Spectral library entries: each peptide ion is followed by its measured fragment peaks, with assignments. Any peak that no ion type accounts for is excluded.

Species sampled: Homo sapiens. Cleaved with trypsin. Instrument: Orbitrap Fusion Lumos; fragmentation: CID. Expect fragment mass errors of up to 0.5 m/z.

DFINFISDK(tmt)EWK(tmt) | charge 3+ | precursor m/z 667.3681
> 263.0 8.11 [b2]
> 376.2 37.21 [y1]
> 377.2 6.82 [y1 isotope]
> 542.5 7.75 [y9+++]
> 562.3 73.00 [y2]
> 563.3 25.66 [y2 isotope]
> 580.3 28.96 [y10+++]
> 582.6 28.20 [y5++]
> 617.0 7.17 [y6-H2O++]
> 626.1 100.00 [y6++]
> 637.3 14.84 [b5]
> 655.3 35.23 [b9++]
> 682.6 60.35 [y7++]
> 691.3 38.48 [y3]
> 692.3 21.03 [y3 isotope]
> 720.1 89.84 [b10++]
> 733.3 9.11 [b6-NH3]
> 750.3 16.60 [b6]
> 756.2 31.81 [y8++]
> 812.9 26.10 [b11++ or y9++]
> 869.7 9.66 [y10++]
Confidence: high, 99%

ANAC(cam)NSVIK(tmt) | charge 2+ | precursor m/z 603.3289
> 257.0 3.19 [b3]
> 376.3 56.15 [y1]
> 377.3 4.08 [y1 isotope]
> 417.2 5.20 [b4]
> 475.4 8.50 [y6++]
> 489.4 100.00 [y2]
> 490.4 11.61 [y2 isotope]
> 510.9 11.92 [y7++]
> 514.3 3.78 [b5-NH3]
> 531.2 4.51 [b5]
> 588.4 21.68 [y3]
> 594.6 24.62 [precursor-H2O++]
> 618.3 3.96 [b6]
> 675.4 16.31 [y4]
> 699.3 5.30 [b7-H2O]
> 700.3 32.71 [b7-NH3]
> 701.2 6.97 [b7-NH3 isotope]
> 717.3 19.56 [b7]
> 789.5 17.48 [y5]
> 790.4 3.52 [y5 isotope]
> 812.5 3.59 [b8-H2O]
> 813.5 20.63 [b8-NH3]
> 830.4 12.00 [b8]
> 831.3 3.96 [b8 isotope]
> 949.6 5.11 [y6]
Confidence: high, 99%

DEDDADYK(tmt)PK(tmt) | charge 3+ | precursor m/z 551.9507
> 245.0 2.64 [b2]
> 376.3 2.66 [y1]
> 415.9 9.32 [y3++]
> 473.3 62.30 [y2]
> 474.2 9.59 [y2 isotope]
> 497.4 9.58 [y4++]
> 582.2 13.66 [b8-H2O++]
> 590.5 5.75 [y6++]
> 591.3 100.00 [b8++]
> 647.9 2.89 [y7++]
> 661.1 2.61 [b6]
> 705.5 13.64 [y8++]
> 824.2 2.35 [b7]
Confidence: high, 99%

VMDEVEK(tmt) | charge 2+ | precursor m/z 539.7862
> 203.1 6.32 [a2]
> 231.1 9.75 [b2]
> 346.0 5.80 [b3]
> 376.2 44.17 [y1]
> 377.3 5.45 [y1 isotope]
> 424.7 8.73 [y5++]
> 475.2 21.15 [b4]
> 476.0 4.45 [b4 isotope]
> 505.3 100.00 [y2]
> 506.3 14.10 [y2 isotope]
> 530.9 33.18 [precursor-H2O++]
> 546.2 5.13 [a5]
> 556.2 4.33 [b5-H2O]
> 574.2 36.35 [b5]
> 575.2 8.22 [b5 isotope]
> 604.4 29.39 [y3]
> 605.3 6.26 [y3 isotope]
> 703.3 17.20 [b6]
> 704.2 5.11 [b6 isotope]
> 733.3 9.59 [y4]
> 848.4 34.30 [y5]
> 849.4 12.56 [y5 isotope]
Confidence: high, 99%

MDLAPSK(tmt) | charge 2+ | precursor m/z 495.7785
> 360.1 11.16 [b3]
> 372.9 2.75 [y5++]
> 376.2 6.31 [y1]
> 377.3 1.84 [y1 isotope]
> 403.2 5.65 [a4]
> 413.1 3.08 [b4-H2O]
> 431.2 53.06 [b4]
> 432.0 9.43 [b4 isotope]
> 463.2 2.55 [y2]
> 487.0 18.69 [precursor-H2O++]
> 560.4 100.00 [y3]
> 561.4 13.68 [y3 isotope]
> 631.3 6.41 [y4]
Confidence: high, 99%